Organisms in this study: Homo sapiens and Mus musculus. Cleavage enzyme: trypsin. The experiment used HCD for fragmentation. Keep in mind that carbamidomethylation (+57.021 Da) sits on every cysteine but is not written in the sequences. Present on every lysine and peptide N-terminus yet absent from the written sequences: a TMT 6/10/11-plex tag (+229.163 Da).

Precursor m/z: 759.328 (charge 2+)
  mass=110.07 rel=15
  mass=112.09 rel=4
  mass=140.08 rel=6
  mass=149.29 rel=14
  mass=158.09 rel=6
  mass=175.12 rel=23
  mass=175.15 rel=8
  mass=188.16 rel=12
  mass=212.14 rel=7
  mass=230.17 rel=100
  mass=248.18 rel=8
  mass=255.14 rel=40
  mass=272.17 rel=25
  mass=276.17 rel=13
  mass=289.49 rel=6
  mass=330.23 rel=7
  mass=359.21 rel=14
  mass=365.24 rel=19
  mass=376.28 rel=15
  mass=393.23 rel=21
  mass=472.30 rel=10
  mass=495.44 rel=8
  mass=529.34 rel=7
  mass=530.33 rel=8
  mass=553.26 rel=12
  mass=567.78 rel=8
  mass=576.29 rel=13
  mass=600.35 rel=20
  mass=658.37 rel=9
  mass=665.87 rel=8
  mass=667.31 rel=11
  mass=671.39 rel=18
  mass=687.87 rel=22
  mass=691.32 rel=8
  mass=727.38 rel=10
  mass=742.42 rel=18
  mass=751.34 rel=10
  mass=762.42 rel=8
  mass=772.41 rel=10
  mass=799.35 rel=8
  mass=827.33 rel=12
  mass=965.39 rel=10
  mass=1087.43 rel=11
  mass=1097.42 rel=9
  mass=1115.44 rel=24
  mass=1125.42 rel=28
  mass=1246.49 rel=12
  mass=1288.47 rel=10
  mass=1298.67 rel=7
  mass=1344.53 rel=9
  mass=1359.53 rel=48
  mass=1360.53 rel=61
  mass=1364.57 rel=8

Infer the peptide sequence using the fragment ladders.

The neutral mass of the precursor (m/z 759.328, 2+) is 1516.641 Da.

We read the y series from the C-terminus, starting from water plus a proton (19.018):
y1 175.12: +156.10 = R
y2 272.17: +97.05 = P
y 691.32: +419.15 = a gap, not read here
y 965.39: +274.07 = a gap consistent with C(+57.02) + N
y 1125.42: +160.03 = C(+57.02)
Subtract the last y ion from the whole peptide (MH+): 392.23 = Y with the terminal +229.16

b series, read from the N-terminus, starting from a proton (1.007):
b1 393.23: +392.22 = Y with the terminal +229.16
b2 553.26: +160.03 = C(+57.02)
b3 667.31: +114.05 = N
b4 827.33: +160.02 = C(+57.02)
b 1115.44: +288.11 = a gap, not read here
b 1246.49: +131.05 = M
From the last b ion to the whole peptide (MH+, less water): 253.15 = a gap consistent with P + R

Together the steps give YCNC[gap 288.11]MPR, with each open stretch written as its mass.

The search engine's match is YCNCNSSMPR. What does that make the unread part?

288.11 = NSS (calculated 288.107)
The whole peptide comes to 1516.642 Da, against 1516.641 measured.

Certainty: 99%
Fragment ions: [(112.09, "imm(R-NH3)"), (158.09, "y1-NH3"), (175.12, "y1"), (230.17, "intact tag"), (255.14, "y2-NH3"), (272.17, "y2"), (365.24, "a1"), (393.23, "b1"), (553.26, "b2"), (667.31, "b3"), (691.32, "y6"), (827.33, "b4"), (965.39, "y8"), (1097.42, "b7-H2O"), (1115.44, "b7"), (1125.42, "y9"), (1246.49, "b8")]